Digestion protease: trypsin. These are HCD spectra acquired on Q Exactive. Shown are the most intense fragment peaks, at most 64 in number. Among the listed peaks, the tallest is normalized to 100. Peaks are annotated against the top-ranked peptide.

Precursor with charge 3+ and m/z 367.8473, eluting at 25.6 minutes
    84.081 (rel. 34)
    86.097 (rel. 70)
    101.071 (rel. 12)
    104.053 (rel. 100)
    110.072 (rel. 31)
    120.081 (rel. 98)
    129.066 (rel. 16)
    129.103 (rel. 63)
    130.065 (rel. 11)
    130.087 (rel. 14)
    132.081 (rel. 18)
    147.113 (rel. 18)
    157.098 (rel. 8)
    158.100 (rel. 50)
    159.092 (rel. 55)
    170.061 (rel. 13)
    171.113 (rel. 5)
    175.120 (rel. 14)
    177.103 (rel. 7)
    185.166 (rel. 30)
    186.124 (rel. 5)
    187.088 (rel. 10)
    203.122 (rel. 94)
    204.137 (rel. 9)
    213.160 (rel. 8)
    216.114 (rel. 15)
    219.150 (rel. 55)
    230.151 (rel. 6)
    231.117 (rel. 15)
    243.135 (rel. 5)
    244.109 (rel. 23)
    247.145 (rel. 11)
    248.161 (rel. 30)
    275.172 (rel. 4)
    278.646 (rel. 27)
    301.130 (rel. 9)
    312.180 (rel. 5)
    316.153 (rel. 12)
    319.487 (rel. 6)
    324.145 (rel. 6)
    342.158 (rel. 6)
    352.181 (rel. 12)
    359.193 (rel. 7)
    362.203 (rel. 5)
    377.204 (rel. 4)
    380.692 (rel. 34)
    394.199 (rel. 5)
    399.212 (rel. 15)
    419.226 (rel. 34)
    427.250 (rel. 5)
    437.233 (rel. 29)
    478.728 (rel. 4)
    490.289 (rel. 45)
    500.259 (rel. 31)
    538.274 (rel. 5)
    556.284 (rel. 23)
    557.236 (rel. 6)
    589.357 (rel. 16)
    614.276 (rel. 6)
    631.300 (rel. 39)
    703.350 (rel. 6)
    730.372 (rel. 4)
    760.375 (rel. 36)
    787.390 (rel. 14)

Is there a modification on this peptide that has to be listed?
No, nothing to report.

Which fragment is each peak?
{"y1": 175.120, "y2": 312.180, "y3": 399.212, "y4": 500.259, "y5": 631.300, "y5(2+)": 316.153, "y6": 730.372, "y7": 787.390, "y7(2+)": 394.199, "b2": 129.066, "y5-17": 614.276, "y8-17(2+)": 478.728, "a2": 101.071, "int GWG": 301.130, "immonium M": 104.053, "immonium H": 110.072, "immonium W": 159.092}

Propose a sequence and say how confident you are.
* AGWGVMTSHR (confident)
Looks chimeric with: MVIGFHGSAGK/3 at m/z 368.53, with y1 147.113, b2 231.117, y3 275.172, y4 362.203, y5 419.226, y6 556.284, y7 703.350, y8 760.375